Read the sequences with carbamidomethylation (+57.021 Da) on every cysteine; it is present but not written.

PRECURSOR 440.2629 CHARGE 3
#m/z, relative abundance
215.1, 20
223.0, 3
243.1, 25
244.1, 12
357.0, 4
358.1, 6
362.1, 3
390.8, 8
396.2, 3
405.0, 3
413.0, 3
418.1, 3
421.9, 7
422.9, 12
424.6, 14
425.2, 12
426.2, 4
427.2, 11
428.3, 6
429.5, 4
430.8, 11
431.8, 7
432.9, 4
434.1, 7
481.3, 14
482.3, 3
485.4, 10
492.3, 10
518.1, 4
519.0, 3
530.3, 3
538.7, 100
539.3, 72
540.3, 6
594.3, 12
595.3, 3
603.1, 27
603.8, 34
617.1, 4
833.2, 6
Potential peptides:
1. IEDIGALHLIPK (prob. 99%)
Modifications: none
Chemical formula: C61H103N15O17
Calculated mass: 1317.7656 Da
Precursor mass error: +0.9 ppm
Matched intensity: 40%
Bonds covered: 5 of 11
Assigned peaks:
- y10 2+, 539.3
- y11 2+, 603.8
- b2, 243.1
- a2, 215.1
- y9 2+, 481.3
- y8 2+, 424.6
- y11-H2O 2+, 594.3
- b3, 358.1
- y7 2+, 396.2

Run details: Digest: trypsin. Fragment ions were generated by CID. Expect fragment mass errors of up to 0.5 m/z.